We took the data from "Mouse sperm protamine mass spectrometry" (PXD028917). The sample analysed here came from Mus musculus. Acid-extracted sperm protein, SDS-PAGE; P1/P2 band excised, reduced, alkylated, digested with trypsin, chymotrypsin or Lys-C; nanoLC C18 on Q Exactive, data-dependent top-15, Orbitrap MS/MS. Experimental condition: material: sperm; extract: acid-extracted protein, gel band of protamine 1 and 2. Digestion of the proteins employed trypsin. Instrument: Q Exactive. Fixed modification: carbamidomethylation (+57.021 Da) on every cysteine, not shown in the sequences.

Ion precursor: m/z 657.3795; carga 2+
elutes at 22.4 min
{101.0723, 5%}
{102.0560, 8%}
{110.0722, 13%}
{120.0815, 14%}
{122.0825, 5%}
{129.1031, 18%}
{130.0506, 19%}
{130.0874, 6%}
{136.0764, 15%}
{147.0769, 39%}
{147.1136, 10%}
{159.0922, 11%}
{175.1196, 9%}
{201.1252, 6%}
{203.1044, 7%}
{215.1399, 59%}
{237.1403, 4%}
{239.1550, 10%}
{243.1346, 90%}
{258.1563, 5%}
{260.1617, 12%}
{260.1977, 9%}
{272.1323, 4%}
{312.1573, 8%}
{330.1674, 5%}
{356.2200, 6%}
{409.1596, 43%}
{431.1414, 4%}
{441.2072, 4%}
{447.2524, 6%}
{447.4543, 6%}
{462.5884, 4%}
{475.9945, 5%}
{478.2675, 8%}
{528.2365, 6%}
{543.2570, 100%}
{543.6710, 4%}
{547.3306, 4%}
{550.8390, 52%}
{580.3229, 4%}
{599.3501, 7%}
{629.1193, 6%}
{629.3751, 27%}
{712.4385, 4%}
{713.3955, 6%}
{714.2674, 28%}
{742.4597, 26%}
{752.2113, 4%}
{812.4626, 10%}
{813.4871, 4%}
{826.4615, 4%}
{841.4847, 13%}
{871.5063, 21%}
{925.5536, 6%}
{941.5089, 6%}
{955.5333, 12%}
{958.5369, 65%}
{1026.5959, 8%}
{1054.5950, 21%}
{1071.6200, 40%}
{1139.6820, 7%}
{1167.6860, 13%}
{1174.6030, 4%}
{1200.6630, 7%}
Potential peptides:
  IEISELNRVIQ [very high]
Mods: none
Molecular formula: C57H100N16O19
Calculated monoisotopic mass: 1312.7351 Da
Precursor mass error: +7.1 ppm
Backbone bonds with an ion: 9 of 10
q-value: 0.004
Measured neutral mass: 1312.744 Da
Specificity: one end was not made by the enzyme
Peak assignments:
| m/z | ion |
|---|---|
| 101.0723 | Q immonium |
| 102.0560 | E immonium |
| 130.0506 | y1-NH3 |
| 147.0769 | y1 |
| 201.1252 | IS internal |
| 215.1399 | a2 |
| 243.1346 | b2 |
| 260.1617 | y2 |
| 312.1573 | EIS-H2O internal |
| 330.1674 | EIS internal |
| 356.2200 | b3 |
| 478.2675 | b8^2 |
| 629.3751 | y5 |
| 742.4597 | y6 |
| 871.5063 | y7 |
| 941.5089 | y8-NH3 |
| 955.5333 | b8 |
| 958.5369 | y8 |
| 1026.5959 | a9 |
| 1054.5950 | b9 |
| 1071.6200 | y9 |
| 1139.6820 | a10 |
| 1167.6860 | b10 |
| 1200.6630 | y10 |